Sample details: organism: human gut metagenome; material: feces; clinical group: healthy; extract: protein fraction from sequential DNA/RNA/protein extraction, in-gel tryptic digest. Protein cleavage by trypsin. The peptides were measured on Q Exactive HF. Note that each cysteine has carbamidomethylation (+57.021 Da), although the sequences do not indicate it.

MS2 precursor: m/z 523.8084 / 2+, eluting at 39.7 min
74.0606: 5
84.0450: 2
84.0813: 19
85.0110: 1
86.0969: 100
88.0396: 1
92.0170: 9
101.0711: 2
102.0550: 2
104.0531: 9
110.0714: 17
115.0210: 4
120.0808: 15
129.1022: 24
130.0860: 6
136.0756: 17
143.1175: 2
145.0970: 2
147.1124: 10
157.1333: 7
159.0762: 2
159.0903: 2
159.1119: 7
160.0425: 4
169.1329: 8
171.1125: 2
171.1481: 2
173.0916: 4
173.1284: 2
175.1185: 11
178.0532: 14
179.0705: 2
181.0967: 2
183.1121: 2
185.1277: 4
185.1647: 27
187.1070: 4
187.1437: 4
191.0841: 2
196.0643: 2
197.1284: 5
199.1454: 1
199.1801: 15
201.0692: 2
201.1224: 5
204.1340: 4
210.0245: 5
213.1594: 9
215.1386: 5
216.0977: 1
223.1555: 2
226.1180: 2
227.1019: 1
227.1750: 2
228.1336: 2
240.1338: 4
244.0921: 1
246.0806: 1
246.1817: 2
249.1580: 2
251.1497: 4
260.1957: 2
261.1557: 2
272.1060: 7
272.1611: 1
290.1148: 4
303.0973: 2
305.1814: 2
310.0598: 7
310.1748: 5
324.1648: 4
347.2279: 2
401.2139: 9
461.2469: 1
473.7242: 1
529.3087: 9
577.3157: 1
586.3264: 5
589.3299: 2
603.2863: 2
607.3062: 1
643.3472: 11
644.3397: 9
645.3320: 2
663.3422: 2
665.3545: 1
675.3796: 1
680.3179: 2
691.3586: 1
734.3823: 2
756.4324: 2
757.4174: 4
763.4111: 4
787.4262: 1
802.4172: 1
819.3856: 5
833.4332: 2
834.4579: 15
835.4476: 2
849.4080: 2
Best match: VIASVTESLK (99%)
PTMs: none | Formula: C46H83N11O16 | Calculated monoisotopic mass: 1045.6019 Da | Error: +0.3 ppm | Share of listed intensity explained: 40% | Cleavages seen: 6 of 9 | Stretches of unproven order: V1-I2, S4-V5, T6-E7
Peak labels:
74.0606	T immonium
84.0450	E-H2O immonium
84.0813	K-NH3 immonium
86.0969	L/I immonium
102.0550	E immonium
129.1022	y1-H2O
130.0860	y1-NH3
147.1124	y1
185.1647	a2
213.1594	b2
260.1957	y2
272.1611	internal IAS
347.2279	y3
577.3157	y5
763.4111	y7
787.4262	b8
834.4579	y8